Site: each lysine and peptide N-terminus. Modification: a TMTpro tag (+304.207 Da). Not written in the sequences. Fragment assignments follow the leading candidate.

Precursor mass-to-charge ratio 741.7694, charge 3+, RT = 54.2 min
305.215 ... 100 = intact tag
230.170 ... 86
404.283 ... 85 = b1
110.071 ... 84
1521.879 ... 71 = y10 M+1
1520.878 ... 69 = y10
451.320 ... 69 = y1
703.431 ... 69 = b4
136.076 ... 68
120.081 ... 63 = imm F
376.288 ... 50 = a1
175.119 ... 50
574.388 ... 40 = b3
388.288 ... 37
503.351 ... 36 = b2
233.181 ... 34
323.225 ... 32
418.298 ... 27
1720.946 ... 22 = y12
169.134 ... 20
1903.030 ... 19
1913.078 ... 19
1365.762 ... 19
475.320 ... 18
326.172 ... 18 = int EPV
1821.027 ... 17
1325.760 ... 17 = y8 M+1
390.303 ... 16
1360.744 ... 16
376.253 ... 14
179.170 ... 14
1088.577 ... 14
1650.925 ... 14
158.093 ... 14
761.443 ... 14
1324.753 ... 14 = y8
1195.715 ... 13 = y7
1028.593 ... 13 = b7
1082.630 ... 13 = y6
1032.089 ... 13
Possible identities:
1) VVAEPVELAQEFRK	99%
Mods: only the fixed ones
Chemical formula: C89[13C]14H169N21[15N]4O28
Monoisotopic mass: 2222.2920 Da
Error: -2.5 ppm
Bond coverage: 8 of 13
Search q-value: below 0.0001
Protein: NADH dehydrogenase [ubiquinone] iron-sulfur protein 3, mitochondrial (NDUFS3, O75489)
Protein's organism: Homo sapiens
Measured neutral mass: 2222.286 Da
Residues whose order the peaks leave open: P5-V6, A9-R13

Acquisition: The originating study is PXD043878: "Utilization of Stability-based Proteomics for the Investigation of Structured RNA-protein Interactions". Organism(s): Homo sapiens. Recorded for this sample: strain: LNCaP; material: nuclear lysate. Enzyme: trypsin. Fragment spectra were generated by HCD and measured on Orbitrap Exploris 480.